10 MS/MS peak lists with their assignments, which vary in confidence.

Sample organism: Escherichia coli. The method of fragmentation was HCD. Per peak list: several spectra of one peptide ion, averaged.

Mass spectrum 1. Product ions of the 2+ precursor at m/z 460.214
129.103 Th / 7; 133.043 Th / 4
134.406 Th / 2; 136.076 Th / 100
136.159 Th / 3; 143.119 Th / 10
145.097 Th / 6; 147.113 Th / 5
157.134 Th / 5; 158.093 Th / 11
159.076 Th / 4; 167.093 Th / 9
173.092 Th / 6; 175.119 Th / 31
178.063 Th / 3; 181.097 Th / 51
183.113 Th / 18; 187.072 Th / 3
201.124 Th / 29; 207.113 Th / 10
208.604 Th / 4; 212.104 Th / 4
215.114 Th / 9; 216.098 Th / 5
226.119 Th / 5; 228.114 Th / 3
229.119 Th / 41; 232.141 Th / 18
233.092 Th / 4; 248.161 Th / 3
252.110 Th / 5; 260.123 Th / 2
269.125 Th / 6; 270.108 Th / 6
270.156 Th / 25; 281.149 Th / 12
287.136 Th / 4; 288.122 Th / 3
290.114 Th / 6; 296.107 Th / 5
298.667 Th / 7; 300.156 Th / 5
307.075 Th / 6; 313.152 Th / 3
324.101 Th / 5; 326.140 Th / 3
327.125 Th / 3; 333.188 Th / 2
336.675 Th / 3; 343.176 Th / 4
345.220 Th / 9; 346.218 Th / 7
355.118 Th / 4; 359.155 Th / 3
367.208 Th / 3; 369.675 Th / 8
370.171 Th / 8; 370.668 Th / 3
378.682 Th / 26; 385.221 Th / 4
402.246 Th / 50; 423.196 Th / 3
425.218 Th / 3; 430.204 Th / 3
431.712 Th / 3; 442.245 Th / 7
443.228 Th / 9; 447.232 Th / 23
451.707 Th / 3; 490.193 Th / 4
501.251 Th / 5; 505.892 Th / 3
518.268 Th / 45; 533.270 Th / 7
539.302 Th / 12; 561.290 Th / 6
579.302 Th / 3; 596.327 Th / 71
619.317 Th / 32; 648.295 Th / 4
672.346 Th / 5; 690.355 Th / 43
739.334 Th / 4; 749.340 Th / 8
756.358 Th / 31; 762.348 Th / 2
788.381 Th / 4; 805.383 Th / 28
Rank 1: YC[+57.0215]GHGIGR
How sure: 99%
Protein's organism: Escherichia coli
Order taken from the database: G5-I6
Identified fragments: 133.043 (C(cam) immonium) | 136.076 (Y immonium) | 158.093 (y1-NH3) | 175.119 (y1) | 215.114 (y2-NH3) | 232.141 (y2) | 252.110 (internal-GHG) | 270.156 (y5(2+)) | 296.107 (a2) | 298.667 (y6(2+)) | 324.101 (b2) | 355.118 (internal-C[+57.0215]GH) | 370.171 (y7-NH3(2+)) | 370.668 (y7-NH3(2+)+i) | 378.682 (y7(2+)) | 385.221 (y4-NH3) | 402.246 (y4) | 539.302 (y5) | 579.302 (y6-NH3) | 596.327 (y6) | 739.334 (y7-NH3) | 756.358 (y7)

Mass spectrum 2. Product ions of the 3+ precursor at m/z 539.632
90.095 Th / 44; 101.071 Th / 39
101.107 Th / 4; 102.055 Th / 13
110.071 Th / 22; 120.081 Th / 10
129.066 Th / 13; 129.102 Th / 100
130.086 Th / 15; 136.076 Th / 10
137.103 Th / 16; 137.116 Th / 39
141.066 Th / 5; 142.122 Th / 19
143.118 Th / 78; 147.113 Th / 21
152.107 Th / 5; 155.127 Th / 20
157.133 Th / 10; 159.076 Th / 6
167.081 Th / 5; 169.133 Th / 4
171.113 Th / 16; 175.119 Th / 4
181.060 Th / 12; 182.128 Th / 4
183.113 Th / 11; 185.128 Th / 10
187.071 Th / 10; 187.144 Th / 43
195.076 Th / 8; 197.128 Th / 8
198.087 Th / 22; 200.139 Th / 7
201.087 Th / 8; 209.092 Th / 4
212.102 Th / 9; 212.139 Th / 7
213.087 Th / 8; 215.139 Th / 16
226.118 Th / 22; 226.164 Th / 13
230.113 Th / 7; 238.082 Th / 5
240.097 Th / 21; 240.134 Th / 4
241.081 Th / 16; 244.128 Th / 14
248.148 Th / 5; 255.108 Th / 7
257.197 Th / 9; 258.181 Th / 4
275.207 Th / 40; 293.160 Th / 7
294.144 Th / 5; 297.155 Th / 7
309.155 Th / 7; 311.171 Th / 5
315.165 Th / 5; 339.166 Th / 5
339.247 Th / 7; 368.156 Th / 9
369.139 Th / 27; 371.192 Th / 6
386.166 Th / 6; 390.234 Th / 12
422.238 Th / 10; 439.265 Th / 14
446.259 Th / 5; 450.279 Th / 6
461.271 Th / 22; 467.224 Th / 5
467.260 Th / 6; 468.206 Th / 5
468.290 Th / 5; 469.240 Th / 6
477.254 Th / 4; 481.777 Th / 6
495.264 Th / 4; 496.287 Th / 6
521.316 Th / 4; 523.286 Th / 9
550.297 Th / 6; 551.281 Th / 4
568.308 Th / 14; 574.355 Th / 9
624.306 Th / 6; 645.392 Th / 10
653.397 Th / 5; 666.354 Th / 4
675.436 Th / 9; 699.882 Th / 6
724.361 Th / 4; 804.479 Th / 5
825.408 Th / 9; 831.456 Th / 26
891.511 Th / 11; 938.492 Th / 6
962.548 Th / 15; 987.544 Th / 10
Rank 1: AVQEQVASEK[+8.0142]AELAK[+8.0142]
How sure: 99%
Protein's organism: Escherichia coli
Order taken from the database: A1-V2, Q3-V6, K10-A11
Identified fragments: 101.071 (Q immonium) | 102.055 (E immonium) | 137.116 (y1-H2O) | 143.118 (a2) | 155.127 (y1) | 171.113 (b2) | 226.164 (y2) | 339.247 (y3) | 446.259 (y8(2+)) | 450.279 (y4-H2O) | 468.290 (y4) | 481.777 (y9(2+)) | 521.316 (y5-H2O) | 675.436 (y6) | 804.479 (y7) | 891.511 (y8) | 962.548 (y9)

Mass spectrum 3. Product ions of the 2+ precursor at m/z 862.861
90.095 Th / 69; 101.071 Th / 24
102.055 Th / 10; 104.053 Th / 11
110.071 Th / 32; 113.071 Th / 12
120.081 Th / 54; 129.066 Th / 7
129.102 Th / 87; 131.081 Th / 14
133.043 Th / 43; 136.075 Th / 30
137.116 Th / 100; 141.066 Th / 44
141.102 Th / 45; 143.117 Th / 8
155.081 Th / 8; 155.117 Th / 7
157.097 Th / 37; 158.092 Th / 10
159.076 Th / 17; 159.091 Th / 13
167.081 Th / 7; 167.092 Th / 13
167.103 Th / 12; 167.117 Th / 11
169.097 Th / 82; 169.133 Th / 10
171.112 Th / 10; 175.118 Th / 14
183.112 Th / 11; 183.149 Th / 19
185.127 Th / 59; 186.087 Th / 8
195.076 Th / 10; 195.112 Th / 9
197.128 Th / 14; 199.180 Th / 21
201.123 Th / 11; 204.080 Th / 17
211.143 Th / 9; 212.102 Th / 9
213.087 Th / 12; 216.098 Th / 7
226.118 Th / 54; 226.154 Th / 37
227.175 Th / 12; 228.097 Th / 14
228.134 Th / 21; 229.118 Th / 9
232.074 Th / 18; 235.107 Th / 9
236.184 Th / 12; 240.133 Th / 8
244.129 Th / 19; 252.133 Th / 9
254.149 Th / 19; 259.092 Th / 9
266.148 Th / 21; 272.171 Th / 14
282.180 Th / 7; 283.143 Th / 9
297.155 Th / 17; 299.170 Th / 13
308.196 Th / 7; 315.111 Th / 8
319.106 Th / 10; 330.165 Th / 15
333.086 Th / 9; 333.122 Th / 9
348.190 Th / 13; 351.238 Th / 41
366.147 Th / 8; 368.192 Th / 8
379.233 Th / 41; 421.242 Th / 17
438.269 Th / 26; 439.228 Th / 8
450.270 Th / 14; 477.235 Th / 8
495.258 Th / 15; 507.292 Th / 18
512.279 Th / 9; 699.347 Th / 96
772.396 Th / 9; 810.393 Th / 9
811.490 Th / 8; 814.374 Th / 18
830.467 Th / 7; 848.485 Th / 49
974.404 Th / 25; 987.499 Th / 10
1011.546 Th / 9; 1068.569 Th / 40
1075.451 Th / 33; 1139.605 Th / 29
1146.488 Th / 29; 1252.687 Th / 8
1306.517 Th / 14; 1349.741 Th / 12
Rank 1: GVSAC[+57.0215]ATC[+57.0215]D[+57.0215]GFFYR[+57.0215]
How sure: 60%
Identified fragments: 120.081 (F immonium) | 129.102 (a2) | 133.043 (C(cam) immonium) | 136.075 (Y immonium) | 157.097 (b2) | 226.118 (b3-H2O) | 244.129 (b3) | 297.155 (b4-H2O)

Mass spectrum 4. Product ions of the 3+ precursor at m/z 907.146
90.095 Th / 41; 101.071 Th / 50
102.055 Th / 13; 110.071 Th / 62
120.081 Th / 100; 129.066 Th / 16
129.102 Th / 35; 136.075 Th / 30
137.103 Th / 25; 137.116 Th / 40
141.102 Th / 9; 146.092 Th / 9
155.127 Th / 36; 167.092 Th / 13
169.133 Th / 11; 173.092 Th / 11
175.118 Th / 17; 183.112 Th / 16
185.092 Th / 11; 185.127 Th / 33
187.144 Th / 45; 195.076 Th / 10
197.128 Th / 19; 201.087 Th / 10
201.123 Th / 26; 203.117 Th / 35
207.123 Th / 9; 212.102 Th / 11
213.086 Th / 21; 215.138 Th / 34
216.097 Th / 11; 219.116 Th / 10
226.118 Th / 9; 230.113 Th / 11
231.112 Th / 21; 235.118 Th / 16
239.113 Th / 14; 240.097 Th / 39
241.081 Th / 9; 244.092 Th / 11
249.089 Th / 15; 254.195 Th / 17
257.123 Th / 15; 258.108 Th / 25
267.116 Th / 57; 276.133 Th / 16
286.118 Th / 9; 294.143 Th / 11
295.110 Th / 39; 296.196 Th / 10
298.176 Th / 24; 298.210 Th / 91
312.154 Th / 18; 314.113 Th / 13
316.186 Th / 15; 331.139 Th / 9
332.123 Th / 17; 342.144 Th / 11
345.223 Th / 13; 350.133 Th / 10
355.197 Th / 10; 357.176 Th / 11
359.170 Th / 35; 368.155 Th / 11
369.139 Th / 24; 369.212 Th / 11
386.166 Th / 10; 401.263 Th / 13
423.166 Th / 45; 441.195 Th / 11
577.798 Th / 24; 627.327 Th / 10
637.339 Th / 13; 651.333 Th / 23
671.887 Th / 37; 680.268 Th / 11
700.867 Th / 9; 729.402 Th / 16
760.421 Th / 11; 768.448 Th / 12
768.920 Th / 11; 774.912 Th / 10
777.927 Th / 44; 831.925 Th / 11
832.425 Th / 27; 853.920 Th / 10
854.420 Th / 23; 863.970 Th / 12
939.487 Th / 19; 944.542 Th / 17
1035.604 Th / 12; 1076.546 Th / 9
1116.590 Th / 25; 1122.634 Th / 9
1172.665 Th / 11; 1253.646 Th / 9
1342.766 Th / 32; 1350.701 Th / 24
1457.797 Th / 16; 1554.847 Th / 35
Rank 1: EAPAVRVAKTMNTPHGDAITVFDLR[+10.0083]
How sure: 90%
Protein's organism: Escherichia coli
Order taken from the database: E1-A2, P3-T13, G16-D17, A18-I19, T20-F22
Identified fragments: 102.055 (a1) | 110.071 (H immonium) | 120.081 (F immonium) | 173.092 (a2) | 185.127 (y1) | 201.087 (b2) | 207.123 (y3(2+)) | 244.092 (internal-GDA) | 298.210 (y2) | 357.176 (internal-GDAI) | 627.327 (y11(2+)) | 760.421 (y6) | 944.542 (y8) | 1116.590 (y10) | 1253.646 (y11) | 1350.701 (y12)

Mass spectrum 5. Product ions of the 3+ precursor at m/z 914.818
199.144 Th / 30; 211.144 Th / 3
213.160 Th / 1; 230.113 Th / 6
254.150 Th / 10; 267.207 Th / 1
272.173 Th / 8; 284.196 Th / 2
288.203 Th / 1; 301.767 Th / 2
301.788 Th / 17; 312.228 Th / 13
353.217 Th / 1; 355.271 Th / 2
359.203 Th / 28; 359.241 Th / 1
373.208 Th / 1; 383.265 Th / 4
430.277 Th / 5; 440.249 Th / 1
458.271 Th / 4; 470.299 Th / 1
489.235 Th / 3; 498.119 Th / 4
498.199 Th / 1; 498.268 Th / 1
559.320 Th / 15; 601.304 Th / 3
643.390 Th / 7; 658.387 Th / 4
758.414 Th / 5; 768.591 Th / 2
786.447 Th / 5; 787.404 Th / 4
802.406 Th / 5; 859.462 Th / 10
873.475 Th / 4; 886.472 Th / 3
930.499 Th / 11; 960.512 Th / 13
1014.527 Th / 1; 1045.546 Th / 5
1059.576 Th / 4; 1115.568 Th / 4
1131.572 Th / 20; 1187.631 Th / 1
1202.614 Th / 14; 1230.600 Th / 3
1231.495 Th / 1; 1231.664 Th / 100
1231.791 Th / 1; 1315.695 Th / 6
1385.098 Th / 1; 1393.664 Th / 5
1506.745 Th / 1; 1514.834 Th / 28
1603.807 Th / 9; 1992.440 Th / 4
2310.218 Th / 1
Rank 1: QGNTRFSPGQRVVLASNGSQVTVSPR
How sure: 90%
Protein's organism: Escherichia coli
Order taken from the database: Q1-V13, S16-N17, P25-R26
Identified fragments: 272.173 (y2) | 284.196 (internal-VLA) | 312.228 (internal-VVL) | 359.203 (y3) | 383.265 (internal-VVLA) | 458.271 (y4) | 559.320 (y5) | 658.387 (y6) | 786.447 (y7) | 873.475 (y8) | 930.499 (y9) | 1131.572 (y11) | 1202.614 (y12) | 1315.695 (y13)

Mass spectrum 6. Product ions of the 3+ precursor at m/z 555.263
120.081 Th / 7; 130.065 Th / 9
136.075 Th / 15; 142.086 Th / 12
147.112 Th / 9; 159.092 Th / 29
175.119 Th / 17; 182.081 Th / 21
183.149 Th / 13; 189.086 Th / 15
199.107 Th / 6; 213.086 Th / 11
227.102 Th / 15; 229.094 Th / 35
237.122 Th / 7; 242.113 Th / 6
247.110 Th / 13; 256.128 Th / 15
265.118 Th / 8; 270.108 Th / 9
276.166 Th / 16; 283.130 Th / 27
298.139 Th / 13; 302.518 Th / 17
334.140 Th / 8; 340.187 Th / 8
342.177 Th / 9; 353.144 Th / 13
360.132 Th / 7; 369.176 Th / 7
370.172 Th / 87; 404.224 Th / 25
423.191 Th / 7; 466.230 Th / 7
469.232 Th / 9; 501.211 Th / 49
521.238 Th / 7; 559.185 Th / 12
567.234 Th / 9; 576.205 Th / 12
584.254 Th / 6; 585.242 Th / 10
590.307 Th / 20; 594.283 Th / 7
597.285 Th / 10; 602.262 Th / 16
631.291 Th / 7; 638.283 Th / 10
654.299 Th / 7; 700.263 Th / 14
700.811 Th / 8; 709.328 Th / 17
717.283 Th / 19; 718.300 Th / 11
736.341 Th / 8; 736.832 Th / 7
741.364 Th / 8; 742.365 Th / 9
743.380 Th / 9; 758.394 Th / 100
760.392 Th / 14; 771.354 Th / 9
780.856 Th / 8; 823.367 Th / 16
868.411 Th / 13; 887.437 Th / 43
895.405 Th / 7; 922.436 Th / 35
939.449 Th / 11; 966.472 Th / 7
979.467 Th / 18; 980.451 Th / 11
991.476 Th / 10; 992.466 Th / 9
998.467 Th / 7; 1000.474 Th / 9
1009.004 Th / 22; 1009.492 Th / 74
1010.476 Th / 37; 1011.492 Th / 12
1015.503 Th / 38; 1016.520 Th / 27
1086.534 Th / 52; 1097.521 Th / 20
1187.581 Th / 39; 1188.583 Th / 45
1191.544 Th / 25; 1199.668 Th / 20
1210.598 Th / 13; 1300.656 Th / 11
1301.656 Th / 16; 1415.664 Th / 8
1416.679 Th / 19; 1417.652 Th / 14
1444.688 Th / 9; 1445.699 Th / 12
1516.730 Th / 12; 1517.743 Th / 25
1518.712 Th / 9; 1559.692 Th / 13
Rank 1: M[+15.9949]TDLTAQEPAWQTR
How sure: 99%
Protein's organism: Escherichia coli
Order taken from the database: P9-A10
Identified fragments: 159.092 (W immonium) | 175.119 (y1) | 276.166 (y2) | 298.139 (internal-EPA) | 404.224 (y3) | 590.307 (y4) | 594.283 (y10(2+)) | 741.364 (y6-NH3) | 758.394 (y6) | 887.437 (y7) | 939.449 (b9-CH4SO) | 998.467 (y8-NH3) | 1010.476 (b10-CH4SO) | 1011.492 (b10-CH4SO+i) | 1015.503 (y8) | 1016.520 (y8+i) | 1086.534 (y9) | 1187.581 (y10) | 1188.583 (y10+i) | 1300.656 (y11) | 1301.656 (y11+i) | 1415.664 (y12) | 1516.730 (y13)

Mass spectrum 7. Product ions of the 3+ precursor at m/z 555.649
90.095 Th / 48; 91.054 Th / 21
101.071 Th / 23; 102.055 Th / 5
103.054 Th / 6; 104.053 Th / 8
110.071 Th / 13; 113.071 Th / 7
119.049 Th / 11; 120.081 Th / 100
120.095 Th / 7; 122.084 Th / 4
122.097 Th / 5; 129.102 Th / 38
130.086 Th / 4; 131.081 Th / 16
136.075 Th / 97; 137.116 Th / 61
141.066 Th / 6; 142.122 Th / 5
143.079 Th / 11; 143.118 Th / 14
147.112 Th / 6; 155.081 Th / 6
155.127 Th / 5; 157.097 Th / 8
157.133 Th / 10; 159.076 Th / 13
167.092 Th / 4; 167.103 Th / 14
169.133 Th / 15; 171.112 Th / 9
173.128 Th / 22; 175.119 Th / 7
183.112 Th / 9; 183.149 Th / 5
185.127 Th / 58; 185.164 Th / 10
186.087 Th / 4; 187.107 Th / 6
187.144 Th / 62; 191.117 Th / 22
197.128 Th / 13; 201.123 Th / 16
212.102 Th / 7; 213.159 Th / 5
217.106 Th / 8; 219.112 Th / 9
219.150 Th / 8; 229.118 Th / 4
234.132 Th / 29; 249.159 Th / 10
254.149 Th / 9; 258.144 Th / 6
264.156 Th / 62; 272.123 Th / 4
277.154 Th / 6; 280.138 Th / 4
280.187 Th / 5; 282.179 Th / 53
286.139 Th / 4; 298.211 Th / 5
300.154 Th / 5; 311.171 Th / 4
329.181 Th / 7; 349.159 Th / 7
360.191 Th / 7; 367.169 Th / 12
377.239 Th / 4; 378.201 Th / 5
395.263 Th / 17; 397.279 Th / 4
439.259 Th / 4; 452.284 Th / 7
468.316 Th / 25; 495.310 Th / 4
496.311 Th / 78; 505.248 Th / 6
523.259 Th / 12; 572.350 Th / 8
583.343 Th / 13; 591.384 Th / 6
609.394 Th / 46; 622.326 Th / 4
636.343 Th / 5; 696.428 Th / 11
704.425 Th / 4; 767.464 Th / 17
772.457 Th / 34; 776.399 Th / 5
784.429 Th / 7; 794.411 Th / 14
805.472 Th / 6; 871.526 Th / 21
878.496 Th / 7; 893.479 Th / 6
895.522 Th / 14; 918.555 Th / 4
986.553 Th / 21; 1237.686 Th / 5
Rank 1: ASLGVDK[+8.0142]DVYLTIPR[+10.0083]
How sure: 99%
Protein's organism: Escherichia coli
Order taken from the database: A1-S2, L3-G4, D6-K7
Identified fragments: 131.081 (a2) | 136.075 (Y immonium) | 141.066 (b2-H2O) | 159.076 (b2) | 185.127 (y1) | 254.149 (b3-H2O) | 258.144 (internal-SLG) | 272.123 (internal-GVD) | 282.179 (y2) | 311.171 (b4-H2O) | 329.181 (b4) | 360.191 (internal-YLT-H2O) | 367.169 (internal-DK[+8.0142]D) | 378.201 (internal-YLT) | 395.263 (y3) | 496.311 (y4) | 591.384 (y5-H2O) | 609.394 (y5) | 772.457 (y6) | 776.399 (b8-H2O) | 794.411 (b8) | 871.526 (y7) | 893.479 (b9) | 986.553 (y8) | 1237.686 (y10)

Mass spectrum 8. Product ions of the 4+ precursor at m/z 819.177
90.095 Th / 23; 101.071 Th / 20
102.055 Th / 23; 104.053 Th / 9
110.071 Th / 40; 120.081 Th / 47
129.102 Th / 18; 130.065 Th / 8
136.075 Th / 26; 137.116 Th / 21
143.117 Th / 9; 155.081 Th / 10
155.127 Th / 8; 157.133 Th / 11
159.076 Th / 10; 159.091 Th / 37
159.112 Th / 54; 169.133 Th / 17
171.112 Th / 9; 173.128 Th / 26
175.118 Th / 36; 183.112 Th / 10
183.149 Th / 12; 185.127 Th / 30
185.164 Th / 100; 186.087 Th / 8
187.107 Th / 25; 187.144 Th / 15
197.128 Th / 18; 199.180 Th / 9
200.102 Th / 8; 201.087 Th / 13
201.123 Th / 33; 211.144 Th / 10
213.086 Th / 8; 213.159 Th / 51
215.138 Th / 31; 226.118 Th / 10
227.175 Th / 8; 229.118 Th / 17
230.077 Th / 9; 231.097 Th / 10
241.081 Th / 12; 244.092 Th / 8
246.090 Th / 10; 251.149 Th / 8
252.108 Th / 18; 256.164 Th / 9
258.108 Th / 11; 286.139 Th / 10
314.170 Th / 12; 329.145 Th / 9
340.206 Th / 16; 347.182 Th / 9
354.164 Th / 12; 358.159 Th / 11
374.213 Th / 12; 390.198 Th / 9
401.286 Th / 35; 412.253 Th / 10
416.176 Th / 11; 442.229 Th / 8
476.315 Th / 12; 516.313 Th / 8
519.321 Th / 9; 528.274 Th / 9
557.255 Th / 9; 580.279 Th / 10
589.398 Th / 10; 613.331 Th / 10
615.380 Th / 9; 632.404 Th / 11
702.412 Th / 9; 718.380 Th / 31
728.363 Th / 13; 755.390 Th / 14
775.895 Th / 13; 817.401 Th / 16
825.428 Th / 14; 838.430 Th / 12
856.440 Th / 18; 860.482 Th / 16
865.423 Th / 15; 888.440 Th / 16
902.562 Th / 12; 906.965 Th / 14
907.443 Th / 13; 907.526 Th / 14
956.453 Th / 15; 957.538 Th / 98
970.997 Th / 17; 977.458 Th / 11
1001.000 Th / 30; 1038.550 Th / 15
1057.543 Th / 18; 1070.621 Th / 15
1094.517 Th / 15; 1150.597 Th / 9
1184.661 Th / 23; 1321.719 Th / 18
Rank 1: NPVTNSGRVLEELEDWLHNLPGTSVDILR
How sure: 90%
Protein's organism: Escherichia coli
Order taken from the database: N1-L17, G22-T23
Identified fragments: 102.055 (E immonium) | 110.071 (H immonium) | 159.091 (W immonium) | 175.118 (y1) | 358.159 (internal-LED) | 401.286 (y3) | 442.229 (internal-PGTSV) | 516.313 (y4) | 557.255 (internal-PGTSVD) | 615.380 (y5) | 702.412 (y6) | 860.482 (y8) | 957.538 (y9) | 1070.621 (y10) | 1184.661 (y11) | 1321.719 (y12)

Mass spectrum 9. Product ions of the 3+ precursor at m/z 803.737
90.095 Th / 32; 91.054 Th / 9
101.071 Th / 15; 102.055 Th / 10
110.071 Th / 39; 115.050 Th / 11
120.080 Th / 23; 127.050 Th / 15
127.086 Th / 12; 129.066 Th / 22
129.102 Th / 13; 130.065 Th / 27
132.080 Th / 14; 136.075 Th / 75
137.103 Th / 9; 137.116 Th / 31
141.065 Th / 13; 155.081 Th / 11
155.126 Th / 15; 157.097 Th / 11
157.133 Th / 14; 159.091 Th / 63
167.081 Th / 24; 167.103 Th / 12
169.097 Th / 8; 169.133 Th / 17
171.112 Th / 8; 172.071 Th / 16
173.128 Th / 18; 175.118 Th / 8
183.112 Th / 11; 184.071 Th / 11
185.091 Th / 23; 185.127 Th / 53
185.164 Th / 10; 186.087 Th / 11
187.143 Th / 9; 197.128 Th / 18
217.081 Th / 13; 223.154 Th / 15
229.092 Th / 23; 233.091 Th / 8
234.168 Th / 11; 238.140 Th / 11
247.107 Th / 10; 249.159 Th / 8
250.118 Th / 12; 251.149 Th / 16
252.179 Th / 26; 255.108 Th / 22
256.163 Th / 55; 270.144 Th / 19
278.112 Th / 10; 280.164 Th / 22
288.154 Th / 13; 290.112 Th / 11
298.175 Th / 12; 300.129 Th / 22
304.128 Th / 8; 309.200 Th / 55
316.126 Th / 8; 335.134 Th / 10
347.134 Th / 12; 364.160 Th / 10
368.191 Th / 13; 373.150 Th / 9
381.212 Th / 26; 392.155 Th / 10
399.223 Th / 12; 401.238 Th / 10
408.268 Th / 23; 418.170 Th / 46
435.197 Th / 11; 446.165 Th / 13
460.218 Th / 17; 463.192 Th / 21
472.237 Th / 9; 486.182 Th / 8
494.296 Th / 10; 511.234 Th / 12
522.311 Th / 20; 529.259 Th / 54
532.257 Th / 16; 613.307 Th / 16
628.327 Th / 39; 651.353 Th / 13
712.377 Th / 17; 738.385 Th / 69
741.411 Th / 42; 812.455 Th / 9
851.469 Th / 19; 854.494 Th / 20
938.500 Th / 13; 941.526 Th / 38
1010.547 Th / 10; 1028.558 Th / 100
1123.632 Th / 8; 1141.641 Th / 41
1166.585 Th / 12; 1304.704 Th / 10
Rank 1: LAPSLTLGC[+57.0215]GSWGGNSISENVGPK[+8.0142]
How sure: 90%
Protein's organism: Escherichia coli
Order taken from the database: L1-A2, P3-W12, G13-N15
Identified fragments: 102.055 (E immonium) | 137.116 (y1-H2O) | 155.126 (y1) | 157.133 (a2) | 159.091 (W immonium) | 185.127 (b2) | 234.168 (y2-H2O) | 252.179 (y2) | 309.200 (y3) | 408.268 (y4) | 522.311 (y5) | 651.353 (y6) | 738.385 (y7) | 851.469 (y8) | 938.500 (y9) | 1166.585 (y12)

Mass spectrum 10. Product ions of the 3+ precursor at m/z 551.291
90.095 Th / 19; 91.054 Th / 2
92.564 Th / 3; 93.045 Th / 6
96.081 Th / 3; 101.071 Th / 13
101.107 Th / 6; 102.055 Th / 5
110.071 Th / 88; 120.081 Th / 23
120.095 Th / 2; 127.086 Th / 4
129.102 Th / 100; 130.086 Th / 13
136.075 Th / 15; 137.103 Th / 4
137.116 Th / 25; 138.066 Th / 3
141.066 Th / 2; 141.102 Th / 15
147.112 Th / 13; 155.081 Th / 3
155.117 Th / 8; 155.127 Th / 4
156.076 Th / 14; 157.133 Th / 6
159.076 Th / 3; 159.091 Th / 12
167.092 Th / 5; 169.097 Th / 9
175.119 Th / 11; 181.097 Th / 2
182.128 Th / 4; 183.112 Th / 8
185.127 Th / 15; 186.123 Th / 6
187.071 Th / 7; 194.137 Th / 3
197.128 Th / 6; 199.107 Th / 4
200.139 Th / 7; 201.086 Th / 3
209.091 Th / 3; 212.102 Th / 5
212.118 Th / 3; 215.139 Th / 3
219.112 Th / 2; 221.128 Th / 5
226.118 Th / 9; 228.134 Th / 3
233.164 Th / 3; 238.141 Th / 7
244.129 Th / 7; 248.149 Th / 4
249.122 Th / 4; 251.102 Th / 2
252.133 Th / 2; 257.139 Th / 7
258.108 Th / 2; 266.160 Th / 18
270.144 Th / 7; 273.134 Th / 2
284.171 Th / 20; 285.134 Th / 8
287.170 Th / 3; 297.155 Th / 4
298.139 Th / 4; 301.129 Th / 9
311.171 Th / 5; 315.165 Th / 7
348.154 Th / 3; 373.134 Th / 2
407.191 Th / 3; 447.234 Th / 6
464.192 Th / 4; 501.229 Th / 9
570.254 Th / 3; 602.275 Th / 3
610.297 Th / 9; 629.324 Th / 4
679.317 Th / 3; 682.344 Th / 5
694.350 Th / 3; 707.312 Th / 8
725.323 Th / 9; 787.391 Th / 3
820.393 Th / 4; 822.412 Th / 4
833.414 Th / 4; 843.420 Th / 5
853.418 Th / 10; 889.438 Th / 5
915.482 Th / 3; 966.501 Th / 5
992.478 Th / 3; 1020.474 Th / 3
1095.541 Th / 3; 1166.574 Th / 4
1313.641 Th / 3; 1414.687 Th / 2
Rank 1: TK[+8.0142]TFAEIKDYYHK
How sure: 99%
Protein's organism: Escherichia coli
Order taken from the database: T1-K2
Identified fragments: 101.107 (K immonium) | 102.055 (E immonium) | 110.071 (H immonium) | 120.081 (F immonium) | 129.102 (y1-H2O) | 130.086 (y1-NH3) | 136.075 (Y immonium) | 147.112 (y1) | 266.160 (y2-H2O) | 284.171 (y2) | 348.154 (internal-FAE) | 407.191 (internal-KDY) | 447.234 (y3) | 464.192 (internal-YYH) | 570.254 (internal-KDYY) | 610.297 (y4) | 707.312 (y5-H2O) | 725.323 (y5) | 853.418 (y6) | 966.501 (y7) | 1095.541 (y8) | 1166.574 (y9) | 1313.641 (y10) | 1414.687 (y11)